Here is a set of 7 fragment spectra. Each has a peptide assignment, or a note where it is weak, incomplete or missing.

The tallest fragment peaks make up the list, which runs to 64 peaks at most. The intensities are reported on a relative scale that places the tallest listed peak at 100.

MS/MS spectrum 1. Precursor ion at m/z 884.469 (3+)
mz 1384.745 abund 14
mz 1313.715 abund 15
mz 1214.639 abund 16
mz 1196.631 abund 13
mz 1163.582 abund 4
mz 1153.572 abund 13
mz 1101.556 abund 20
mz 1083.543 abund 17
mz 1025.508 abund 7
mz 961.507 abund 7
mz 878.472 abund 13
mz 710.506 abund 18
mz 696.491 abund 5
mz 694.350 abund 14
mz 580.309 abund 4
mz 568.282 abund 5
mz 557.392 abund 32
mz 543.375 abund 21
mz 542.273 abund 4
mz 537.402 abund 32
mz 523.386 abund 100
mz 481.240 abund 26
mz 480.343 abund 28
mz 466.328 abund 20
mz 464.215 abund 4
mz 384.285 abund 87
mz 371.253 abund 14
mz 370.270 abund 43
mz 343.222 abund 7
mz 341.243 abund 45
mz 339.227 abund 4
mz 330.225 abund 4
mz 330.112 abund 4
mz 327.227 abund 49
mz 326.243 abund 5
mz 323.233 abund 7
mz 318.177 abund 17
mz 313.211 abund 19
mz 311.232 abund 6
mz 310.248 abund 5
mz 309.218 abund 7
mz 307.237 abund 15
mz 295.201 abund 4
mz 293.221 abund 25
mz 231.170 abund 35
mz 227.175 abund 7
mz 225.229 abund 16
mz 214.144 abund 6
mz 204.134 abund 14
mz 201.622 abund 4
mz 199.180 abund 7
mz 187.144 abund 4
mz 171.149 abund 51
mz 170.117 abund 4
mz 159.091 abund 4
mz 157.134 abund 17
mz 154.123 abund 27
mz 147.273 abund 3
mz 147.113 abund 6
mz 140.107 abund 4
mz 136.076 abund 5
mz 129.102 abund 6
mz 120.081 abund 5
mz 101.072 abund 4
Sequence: LLVYSAHDTTLVALQM(+15.99)ALNVYNGK selected as M+1
Conf.: 99%
Also possible: -
Calculated mass: 2649.3836 Da; Backbone bonds with an ion: 15 of 23; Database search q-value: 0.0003
What each peak is:
* 101.072 = immonium Q
* 129.102 = y1-H2O
* 136.076 = immonium Y
* 147.113 = y1
* 199.180 = a2
* 204.134 = y2
* 227.175 = b2
* 318.177 = y3
* 326.243 = b3
* 464.215 = y4-NH3
* 481.240 = y4
* 542.273 = b10-H2O^2
* 580.309 = y5
* 694.350 = y6
* 878.472 = y8
* 961.507 = y9-CH4SO
* 1025.508 = y9
* 1083.543 = b10-H2O
* 1101.556 = b10
* 1153.572 = y10
* 1196.631 = b11-H2O
* 1214.639 = b11
* 1313.715 = b12
* 1384.745 = b13

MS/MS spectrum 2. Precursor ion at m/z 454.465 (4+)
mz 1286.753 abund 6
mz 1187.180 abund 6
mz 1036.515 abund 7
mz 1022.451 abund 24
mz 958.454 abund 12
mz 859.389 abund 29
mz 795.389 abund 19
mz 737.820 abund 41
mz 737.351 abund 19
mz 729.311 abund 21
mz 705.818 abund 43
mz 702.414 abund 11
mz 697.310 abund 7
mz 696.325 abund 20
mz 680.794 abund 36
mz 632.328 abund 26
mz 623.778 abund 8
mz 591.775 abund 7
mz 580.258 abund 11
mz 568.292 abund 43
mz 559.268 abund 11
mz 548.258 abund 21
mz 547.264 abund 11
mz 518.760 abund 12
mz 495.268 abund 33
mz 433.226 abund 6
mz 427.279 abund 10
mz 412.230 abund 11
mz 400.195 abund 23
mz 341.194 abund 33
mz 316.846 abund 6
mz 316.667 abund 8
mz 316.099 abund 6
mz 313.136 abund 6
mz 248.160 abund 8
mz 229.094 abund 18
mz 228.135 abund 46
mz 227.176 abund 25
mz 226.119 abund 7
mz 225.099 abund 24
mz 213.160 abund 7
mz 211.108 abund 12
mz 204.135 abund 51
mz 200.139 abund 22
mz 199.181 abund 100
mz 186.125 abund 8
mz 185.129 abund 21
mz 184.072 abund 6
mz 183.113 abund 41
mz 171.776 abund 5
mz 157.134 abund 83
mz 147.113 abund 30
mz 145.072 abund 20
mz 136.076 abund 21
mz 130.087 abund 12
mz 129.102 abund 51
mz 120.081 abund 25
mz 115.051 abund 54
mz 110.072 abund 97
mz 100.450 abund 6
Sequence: (+43.01)-ALLNNSHYYHM(+15.99)AHGK
Conf.: 85%
Also possible: another sequence or form 15%
Calculated mass: 1813.8318 Da; Backbone bonds with an ion: 13 of 14; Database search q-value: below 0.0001
What each peak is:
* 110.072 = immonium H
* 115.051 = b1
* 129.102 = y1-H2O
* 130.087 = y1-NH3
* 136.076 = immonium Y
* 147.113 = y1
* 186.125 = y2-H2O
* 199.181 = int LL-CO
* 200.139 = a2
* 204.135 = y2
* 225.099 = int SH
* 227.176 = int LL
* 228.135 = b2
* 229.094 = int NN
* 341.194 = y3
* 412.230 = y4
* 495.268 = y5-CH4SO
* 548.258 = y9-CH4SO^2
* 559.268 = y5
* 580.258 = y9^2
* 591.775 = y10-CH4SO^2
* 623.778 = y10^2
* 632.328 = y6-CH4SO
* 680.794 = y11^2
* 696.325 = y6
* 729.311 = b12-NH3^2
* 795.389 = y7-CH4SO
* 859.389 = y7
* 958.454 = y8-CH4SO
* 1022.451 = y8

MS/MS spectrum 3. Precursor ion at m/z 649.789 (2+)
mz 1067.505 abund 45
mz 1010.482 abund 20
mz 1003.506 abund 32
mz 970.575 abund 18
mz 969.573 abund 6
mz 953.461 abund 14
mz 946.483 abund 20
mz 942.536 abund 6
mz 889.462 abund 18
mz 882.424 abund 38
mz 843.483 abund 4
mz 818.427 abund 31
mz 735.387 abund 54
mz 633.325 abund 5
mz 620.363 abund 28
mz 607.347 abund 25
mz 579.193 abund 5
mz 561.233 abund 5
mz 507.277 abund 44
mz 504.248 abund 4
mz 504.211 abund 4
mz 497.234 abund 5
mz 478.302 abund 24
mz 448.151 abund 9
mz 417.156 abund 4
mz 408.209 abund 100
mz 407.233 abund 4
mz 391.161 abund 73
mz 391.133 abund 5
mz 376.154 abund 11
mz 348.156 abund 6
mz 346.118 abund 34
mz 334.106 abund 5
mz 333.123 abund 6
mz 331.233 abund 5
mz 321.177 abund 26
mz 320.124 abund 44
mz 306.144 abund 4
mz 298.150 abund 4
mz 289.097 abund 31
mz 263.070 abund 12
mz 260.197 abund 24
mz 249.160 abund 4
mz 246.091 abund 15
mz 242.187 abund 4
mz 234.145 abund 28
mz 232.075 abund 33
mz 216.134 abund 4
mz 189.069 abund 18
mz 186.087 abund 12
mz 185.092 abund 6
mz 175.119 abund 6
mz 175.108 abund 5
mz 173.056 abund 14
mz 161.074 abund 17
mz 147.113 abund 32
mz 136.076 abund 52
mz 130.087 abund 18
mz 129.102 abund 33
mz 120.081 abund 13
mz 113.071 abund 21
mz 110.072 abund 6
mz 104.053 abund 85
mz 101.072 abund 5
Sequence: (+43.01)-GMGGAM(+15.99)DLVSSSK
Conf.: 85%
Also possible: another sequence or form 15%
Calculated mass: 1297.5642 Da; Backbone bonds with an ion: 11 of 12; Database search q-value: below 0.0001
What each peak is:
* 104.053 = immonium M
* 129.102 = y1-H2O
* 130.087 = y1-NH3
* 147.113 = y1
* 161.074 = int MG-CO
* 186.087 = int GGA
* 189.069 = int MG
* 216.134 = y2-H2O
* 232.075 = b2
* 234.145 = y2
* 246.091 = int MGG
* 263.070 = int M(+15.99)D
* 289.097 = b3
* 321.177 = y3
* 333.123 = int GGAM(+15.99)
* 334.106 = int AM(+15.99)D
* 346.118 = b4
* 376.154 = int M(+15.99)DL
* 408.209 = y4
* 417.156 = b5
* 497.234 = y10-NH3^2
* 507.277 = y5
* 620.363 = y6
* 735.387 = y7
* 818.427 = y8-CH4SO
* 882.424 = y8
* 889.462 = y9-CH4SO
* 946.483 = y10-CH4SO
* 953.461 = y9
* 1003.506 = y11-CH4SO
* 1010.482 = y10
* 1067.505 = y11

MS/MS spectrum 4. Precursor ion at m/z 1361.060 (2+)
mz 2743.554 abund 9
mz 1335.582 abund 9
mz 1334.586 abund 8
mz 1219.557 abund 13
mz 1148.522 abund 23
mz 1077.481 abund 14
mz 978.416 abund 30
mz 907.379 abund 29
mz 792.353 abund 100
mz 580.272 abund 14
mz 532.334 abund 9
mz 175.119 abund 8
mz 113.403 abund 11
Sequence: DFSSQDSFDDELDAAVADPDEFER selected as M+1
Conf.: 90%
Also possible: -
Calculated mass: 2719.1045 Da; Backbone bonds with an ion: 9 of 23; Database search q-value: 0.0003
What each peak is:
* 175.119 = y1
* 580.272 = y4
* 792.353 = y6
* 907.379 = y7
* 978.416 = y8
* 1077.481 = y9
* 1148.522 = y10
* 1219.557 = y11
* 1334.586 = y12
* 1335.582 = y12 iso1

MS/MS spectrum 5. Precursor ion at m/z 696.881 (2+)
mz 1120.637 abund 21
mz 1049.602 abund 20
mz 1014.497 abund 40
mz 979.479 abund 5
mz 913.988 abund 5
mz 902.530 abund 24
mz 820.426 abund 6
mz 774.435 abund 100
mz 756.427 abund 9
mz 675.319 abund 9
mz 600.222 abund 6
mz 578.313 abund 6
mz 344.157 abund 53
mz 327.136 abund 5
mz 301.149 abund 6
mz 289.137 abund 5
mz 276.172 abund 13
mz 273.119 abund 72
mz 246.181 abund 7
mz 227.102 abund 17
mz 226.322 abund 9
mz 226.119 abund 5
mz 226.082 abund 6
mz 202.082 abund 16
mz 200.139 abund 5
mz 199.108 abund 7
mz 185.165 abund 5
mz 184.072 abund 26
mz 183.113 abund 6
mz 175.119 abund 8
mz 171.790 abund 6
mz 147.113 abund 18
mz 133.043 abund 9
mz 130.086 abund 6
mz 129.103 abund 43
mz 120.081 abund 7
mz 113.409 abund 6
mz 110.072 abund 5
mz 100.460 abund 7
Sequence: (+43.01)-SAAAFKPVGSTSVK
Conf.: 90%
Also possible: -
Calculated mass: 1391.7409 Da; Backbone bonds with an ion: 8 of 13; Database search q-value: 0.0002
What each peak is:
* 120.081 = immonium F
* 129.103 = y1-H2O
* 130.086 = y1-NH3
* 147.113 = y1
* 184.072 = b2-H2O
* 202.082 = b2
* 246.181 = y2
* 273.119 = b3
* 276.172 = int FK
* 344.157 = b4
* 578.313 = y6
* 756.427 = y8-H2O
* 774.435 = y8
* 902.530 = y9
* 1049.602 = y10
* 1120.637 = y11

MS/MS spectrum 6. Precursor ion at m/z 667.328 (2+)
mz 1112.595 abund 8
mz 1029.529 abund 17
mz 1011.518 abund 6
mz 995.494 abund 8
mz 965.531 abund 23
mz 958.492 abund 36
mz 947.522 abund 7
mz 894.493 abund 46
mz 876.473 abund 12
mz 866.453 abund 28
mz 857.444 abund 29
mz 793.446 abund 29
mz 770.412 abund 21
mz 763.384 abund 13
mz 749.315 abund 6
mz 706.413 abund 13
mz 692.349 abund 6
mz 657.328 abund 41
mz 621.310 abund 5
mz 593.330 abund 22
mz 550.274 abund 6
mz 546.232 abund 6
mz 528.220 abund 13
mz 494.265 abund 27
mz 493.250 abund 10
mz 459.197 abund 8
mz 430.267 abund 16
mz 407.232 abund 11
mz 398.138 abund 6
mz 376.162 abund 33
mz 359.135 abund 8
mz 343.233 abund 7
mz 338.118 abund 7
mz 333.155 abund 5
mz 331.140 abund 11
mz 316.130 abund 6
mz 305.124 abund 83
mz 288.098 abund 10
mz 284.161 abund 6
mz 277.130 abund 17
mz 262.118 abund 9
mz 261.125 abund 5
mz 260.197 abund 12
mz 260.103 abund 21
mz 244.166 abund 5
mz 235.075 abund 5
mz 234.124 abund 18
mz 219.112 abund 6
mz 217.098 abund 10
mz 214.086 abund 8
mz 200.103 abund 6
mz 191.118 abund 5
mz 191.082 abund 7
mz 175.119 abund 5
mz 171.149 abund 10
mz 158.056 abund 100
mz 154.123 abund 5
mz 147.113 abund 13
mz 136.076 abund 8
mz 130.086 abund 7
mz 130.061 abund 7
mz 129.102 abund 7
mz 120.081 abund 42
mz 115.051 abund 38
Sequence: (+43.01)-NFATSLYSM(+15.99)IK
Conf.: 85%
Also possible: another sequence or form 15%
Calculated mass: 1332.6384 Da; Backbone bonds with an ion: 10 of 10; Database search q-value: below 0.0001
What each peak is:
* 120.081 = immonium F
* 129.102 = y1-H2O
* 130.061 = a1
* 130.086 = y1-NH3
* 136.076 = immonium Y
* 147.113 = y1
* 158.056 = b1
* 191.118 = int FA-CO
* 219.112 = int FA
* 235.075 = int SM(+15.99)
* 260.197 = y2
* 261.125 = int M(+15.99)I
* 277.130 = a2
* 288.098 = b2-NH3
* 305.124 = b2
* 343.233 = y3-CH4SO
* 359.135 = b3-NH3
* 376.162 = b3
* 398.138 = int YSM(+15.99)
* 407.232 = y3
* 430.267 = y4-CH4SO
* 459.197 = b4-H2O
* 494.265 = y4
* 546.232 = b5-H2O
* 593.330 = y5-CH4SO
* 657.328 = y5
* 706.413 = y6-CH4SO
* 770.412 = y6
* 793.446 = y7-CH4SO
* 857.444 = y7
* 894.493 = y8-CH4SO
* 958.492 = y8
* 965.531 = y9-CH4SO
* 1011.518 = y9-H2O
* 1029.529 = y9
* 1112.595 = y10-CH4SO

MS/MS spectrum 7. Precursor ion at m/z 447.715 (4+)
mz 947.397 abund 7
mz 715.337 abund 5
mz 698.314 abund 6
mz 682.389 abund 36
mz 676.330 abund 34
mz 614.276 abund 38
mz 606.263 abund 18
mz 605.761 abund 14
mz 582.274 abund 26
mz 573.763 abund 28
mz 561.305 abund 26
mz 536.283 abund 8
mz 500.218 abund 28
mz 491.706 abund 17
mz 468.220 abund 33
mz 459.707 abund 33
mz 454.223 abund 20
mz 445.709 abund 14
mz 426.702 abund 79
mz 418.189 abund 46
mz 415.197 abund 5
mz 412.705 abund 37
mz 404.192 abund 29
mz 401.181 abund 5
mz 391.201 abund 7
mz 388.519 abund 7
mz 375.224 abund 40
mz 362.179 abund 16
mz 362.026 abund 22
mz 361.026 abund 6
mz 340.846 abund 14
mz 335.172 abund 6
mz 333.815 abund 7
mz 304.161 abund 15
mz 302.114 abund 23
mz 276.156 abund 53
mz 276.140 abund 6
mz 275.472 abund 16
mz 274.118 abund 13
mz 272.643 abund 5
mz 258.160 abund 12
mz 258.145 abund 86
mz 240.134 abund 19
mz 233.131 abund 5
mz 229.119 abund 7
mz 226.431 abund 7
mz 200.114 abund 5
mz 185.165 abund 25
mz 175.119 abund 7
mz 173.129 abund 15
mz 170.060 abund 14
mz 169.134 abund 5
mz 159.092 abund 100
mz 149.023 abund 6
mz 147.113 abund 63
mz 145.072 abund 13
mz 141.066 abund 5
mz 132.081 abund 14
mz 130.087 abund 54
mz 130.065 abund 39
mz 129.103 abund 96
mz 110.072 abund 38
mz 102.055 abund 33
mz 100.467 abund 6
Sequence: (+43.01)-RKEEEHM(+15.99)IDWVEK
Conf.: 70%
Also possible: another sequence or form 30%
What each peak is:
* 102.055 = immonium E
* 110.072 = immonium H
* 129.103 = y1-H2O
* 130.087 = y1-NH3
* 147.113 = y1
* 159.092 = immonium W
* 200.114 = b1
* 229.119 = int ID
* 258.145 = y2-H2O
* 272.643 = y4-NH3^2
* 274.118 = int DW-CO
* 276.156 = y2
* 302.114 = int DW
* 333.815 = b7^3
* 375.224 = y3
* 401.181 = int DWV
* 415.197 = int IDW
* 418.189 = b6-NH3^2
* 426.702 = b6^2
* 491.706 = b7-NH3^2
* 500.218 = b7^2
* 561.305 = y4
* 605.761 = b9-NH3^2
* 606.263 = b9-NH3^2 iso1
* 614.276 = b9^2
* 676.330 = y5
* 698.314 = b5-NH3
* 715.337 = b5

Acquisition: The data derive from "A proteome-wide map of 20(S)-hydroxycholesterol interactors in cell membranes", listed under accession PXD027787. The sample material stems from Mus musculus. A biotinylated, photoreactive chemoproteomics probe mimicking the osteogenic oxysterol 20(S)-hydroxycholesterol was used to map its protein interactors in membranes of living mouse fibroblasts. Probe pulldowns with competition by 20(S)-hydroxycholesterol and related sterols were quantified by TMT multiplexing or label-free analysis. Sample conditions: strain: NIH3T3; material: cell lysate; extract: biotinylated 20(S)-hydroxycholesterol probe pulldown. Digestion: trypsin. Fragment ions were generated by HCD.